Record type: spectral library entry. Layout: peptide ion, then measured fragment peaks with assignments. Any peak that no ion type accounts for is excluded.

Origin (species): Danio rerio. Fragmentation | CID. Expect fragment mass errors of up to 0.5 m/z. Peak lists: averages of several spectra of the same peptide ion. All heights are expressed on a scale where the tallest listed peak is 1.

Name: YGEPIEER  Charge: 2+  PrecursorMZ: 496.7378
    221.00; 0.26 "b2"
    304.20; 0.09 "y2"
    322.20; 0.09 "a3"
    350.20; 0.32 "b3"
    351.20; 0.05 "b3+i"
    433.20; 0.08 "y3"
    434.20; 0.03 "y3+i"
    487.80; 0.09 "p-H2O²⁺"
    546.40; 0.03 "y4"
    560.40; 0.02 "b5"
    643.40; 1.00 "y5"
    644.40; 0.34 "y5+i"
    772.40; 0.06 "y6"
    773.60; 0.02 "y6+i"
    829.40; 0.06 "y7"
    830.60; 0.02 "y7+i"
Estimated confidence: confident, 99%

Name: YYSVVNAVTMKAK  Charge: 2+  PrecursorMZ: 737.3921
    298.80; 0.32 "a2"
    326.80; 0.24 "b2"
    346.00; 0.25 "y3"
    477.00; 0.47 "y4"
    495.00; 0.33 "b4-H2O"
    578.20; 0.85 "y5"
    579.20; 0.29 "y5+i"
    594.00; 0.31 "b5-H2O"
    677.20; 0.61 "y6"
    678.20; 0.25 "y6+i"
    709.20; 0.19 "b6-NH3"
    728.20; 0.73 "p-H2O²⁺"
    748.20; 0.29 "y7"
    780.20; 0.27 "b7-NH3"
    797.20; 0.21 "b7"
    862.20; 1.00 "y8"
    863.20; 0.40 "y8+i"
    879.20; 0.28 "b8-NH3"
    880.20; 0.20 "b8-NH3+i"
    896.40; 0.28 "b8"
    961.40; 0.66 "y9"
    962.40; 0.42 "y9+i"
    980.20; 0.20 "b9-NH3"
    997.20; 0.21 "b9"
    1060.60; 0.17 "y10"
    1110.40; 0.19 "b10-H2O"
    1128.40; 0.22 "b10"
    1129.40; 0.19 "b10+i"
    1147.40; 0.55 "y11"
    1148.40; 0.40 "y11+i"
Estimated confidence: confident, 99%

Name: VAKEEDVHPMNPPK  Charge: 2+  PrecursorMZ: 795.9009
    323.20; 0.22 "y3-H2O"
    341.20; 0.42 "y3"
    557.40; 0.13 "b5"
    568.40; 0.13 "y5-H2O"
    683.40; 1.00 "y6"
    771.20; 0.37 "b7"
    786.80; 0.34 "p-H2O²⁺"
    820.40; 0.31 "y7"
    890.40; 0.24 "b8-H2O"
    908.20; 0.85 "b8"
    919.60; 0.45 "y8"
    1136.60; 0.15 "b10"
    1163.60; 0.20 "y10"
    1250.60; 0.44 "b11"
    1274.60; 0.12 "y11-H2O"
    1292.40; 0.17 "y11"
Estimated confidence: confident, 99%

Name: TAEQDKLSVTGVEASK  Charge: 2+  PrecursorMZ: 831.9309
    434.00; 0.22 "y4"
    545.20; 0.35 "b5"
    590.20; 0.29 "y6"
    673.40; 0.31 "b6"
    691.20; 0.49 "y7"
    715.40; 0.22 "b14²⁺"
    745.80; 0.25 "y14²⁺"
    768.40; 0.36 "b7-H2O"
    786.20; 0.37 "b7"
    790.40; 0.18 "y8"
    822.80; 0.87 "p-H2O²⁺"
    877.40; 1.00 "y9"
    878.40; 0.49 "y9+i"
    990.40; 0.62 "y10"
    991.40; 0.45 "y10+i"
    1118.40; 0.59 "y11"
    1119.60; 0.27 "y11+i"
    1211.40; 0.19 "b12-H2O"
    1233.60; 0.18 "y12"
    1358.40; 0.21 "b13"
Estimated confidence: confident, 99%

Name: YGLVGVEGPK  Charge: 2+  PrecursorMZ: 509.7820
    221.00; 0.11 "b2"
    301.20; 0.07 "y3"
    334.20; 0.20 "b3"
    405.40; 0.15 "a4"
    430.20; 0.08 "y4"
    433.40; 0.15 "b4"
    434.20; 0.05 "b4+i"
    529.40; 0.07 "y5"
    586.40; 1.00 "y6"
    587.40; 0.33 "y6+i"
    685.40; 0.48 "y7"
    686.40; 0.20 "y7+i"
    798.60; 0.09 "y8"
    855.60; 0.06 "y9"
Estimated confidence: confident, 99%